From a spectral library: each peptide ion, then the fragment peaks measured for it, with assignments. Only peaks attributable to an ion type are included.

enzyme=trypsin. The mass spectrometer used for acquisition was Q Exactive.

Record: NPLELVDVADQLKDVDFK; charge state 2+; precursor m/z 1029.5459
147.113 | 14 y1
183.149 | 14 internal-PL-CO
184.108 | 12 a2
195.076 | 15 b2-NH3
211.144 | 16 internal-PL
212.103 | 35 b2
215.139 | 9 internal-LE-CO
243.134 | 18 internal-LE
244.092 | 7 internal-DQ
294.181 | 54 y2
307.176 | 30 b3-H2O
308.160 | 50 b3-NH3
315.130 | 7 internal-ADQ
325.187 | 59 b3
340.186 | 33 internal-PLE
409.208 | 27 y3
426.233 | 12 a4
437.203 | 43 b4-NH3
453.271 | 23 internal-PLEL
454.229 | 100 b4
508.275 | 19 y4
539.319 | 10 a5
550.287 | 31 b5-NH3
552.340 | 9 internal-PLELV
567.314 | 62 b5
605.291 | 8 y5-H2O
623.301 | 23 y5
649.353 | 14 b6-NH3
666.382 | 22 b6
751.400 | 25 y6
781.414 | 19 b7
864.482 | 16 y7
880.471 | 8 b8
972.528 | 10 y17^2
975.518 | 13 y8-NH3
992.543 | 19 y8
1021.036 | 10 p-NH3^2
1107.563 | 19 y9
1178.607 | 50 y10
1277.685 | 23 y11
1375.690 | 9 y12-NH3
1392.701 | 62 y12
1491.769 | 52 y13
1604.849 | 32 y14
1605.855 | 35 y14+i
1733.901 | 21 y15
Confidence: 99%

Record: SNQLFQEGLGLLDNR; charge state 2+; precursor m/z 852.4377
120.081 | 48 immonium F
175.119 | 30 y1
185.056 | 9 b2-NH3
201.123 | 22 internal-LD-CO
202.082 | 31 b2
214.155 | 8 internal-QL-CO
228.134 | 8 internal-GLG
229.118 | 13 internal-LD
242.150 | 11 internal-QL
243.108 | 10 internal-NQ
261.158 | 8 internal-LF
272.135 | 11 y2-NH3
276.134 | 9 internal-FQ
289.162 | 100 y2
302.145 | 10 a3
313.114 | 28 b3-NH3
330.140 | 83 b3
404.188 | 22 y3
415.228 | 7 a4
425.215 | 7 b4-H2O
426.195 | 11 b4-NH3
443.224 | 33 b4
500.248 | 8 y4-NH3
517.273 | 29 y4
590.291 | 9 b5
630.358 | 9 y5
687.377 | 51 y6
800.463 | 11 y7
857.484 | 77 y8
986.529 | 46 y9
1096.581 | 8 y10-H2O
1097.559 | 22 y10-NH3
1114.583 | 53 y10
1261.653 | 71 y11
1262.656 | 73 y11+i
1374.743 | 24 y12
1375.740 | 25 y12+i
Confidence: 99%

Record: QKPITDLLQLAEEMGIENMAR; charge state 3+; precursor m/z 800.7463
175.119 | 16 y1
183.149 | 10 internal-PI-CO
185.128 | 7 internal-LA
201.087 | 11 internal-AE
211.144 | 6 internal-PI
214.155 | 5 internal-LQ-CO
239.150 | 22 b2-H2O
240.134 | 16 b2-NH3
241.081 | 5 internal-EE-H2O
242.149 | 17 internal-LQ
246.156 | 11 y2
259.093 | 8 internal-EE
312.191 | 5 internal-PIT
313.187 | 6 internal-QLA
314.170 | 5 internal-LAE
330.129 | 9 internal-AEE
330.166 | 9 internal-ITD
377.197 | 8 y3
389.725 | 5 b7-H2O^2
398.730 | 5 b7^2
427.218 | 21 internal-PITD
450.272 | 7 b4-NH3
455.271 | 5 b8^2
491.239 | 28 y4
510.298 | 6 b9-H2O^2
519.302 | 14 b9^2
540.302 | 13 internal-PITDL
575.842 | 6 b10^2
620.280 | 41 y5
653.383 | 8 internal-PITDLL
683.371 | 5 b6
733.363 | 21 y6
773.360 | 5 y7-NH3
778.441 | 8 b7-H2O
779.432 | 16 b7-NH3
790.386 | 100 y7
796.457 | 13 b7
891.524 | 6 b8-H2O
892.517 | 11 b8-NH3
909.543 | 11 b8
921.426 | 54 y8
1019.583 | 5 b9-H2O
1020.579 | 16 b9-NH3
1032.461 | 7 y9-H2O
1037.604 | 13 b9
1050.467 | 37 y9
1179.510 | 41 y10
1250.549 | 36 y11
1363.631 | 14 y12
1364.637 | 14 y12+i
Confidence: 99%

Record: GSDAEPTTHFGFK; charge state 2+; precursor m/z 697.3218
102.055 | 7 immonium E
110.071 | 30 immonium H
120.081 | 10 immonium F
127.050 | 14 b2-H2O
129.102 | 28 y1-H2O
130.086 | 10 y1-NH3
145.061 | 12 b2
147.113 | 24 y1
159.077 | 16 internal-DA-CO
173.091 | 9 internal-AE-CO
185.055 | 6 internal-SD-H2O
187.071 | 20 internal-DA
201.087 | 18 internal-AE
203.066 | 8 internal-SD
242.077 | 45 b3-H2O
256.093 | 8 internal-SDA-H2O
260.087 | 49 b3
274.102 | 10 internal-SDA
298.103 | 3 internal-DAE-H2O
303.129 | 17 a4
313.115 | 9 b4-H2O
316.114 | 8 internal-DAE
331.124 | 24 b4
351.202 | 8 y3
437.214 | 10 internal-PTTH
442.155 | 11 b5-H2O
460.166 | 6 b5
467.741 | 17 y8^2
498.270 | 21 y4
523.259 | 6 y9-H2O^2
635.328 | 15 y5
736.376 | 11 y6
837.418 | 8 y7
916.456 | 19 y8-H2O
917.448 | 3 y8-NH3
934.477 | 100 y8
1045.501 | 6 y9-H2O
1063.512 | 6 y9
Confidence: 99%

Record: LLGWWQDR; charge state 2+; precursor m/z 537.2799
86.097 | 100 immonium L/I
101.071 | 1 immonium Q
143.118 | 6 internal-LG-CO
158.092 | 1 y1-NH3
159.092 | 11 immonium W
171.113 | 3 internal-LG
175.119 | 15 y1
199.180 | 36 a2
216.113 | 4 internal-GW-CO
227.175 | 8 b2
244.108 | 3 internal-GW
284.196 | 3 b3
290.146 | 1 y2
418.203 | 5 y3
604.284 | 12 y4
790.354 | 1 y5
847.379 | 8 y6
Confidence: 99%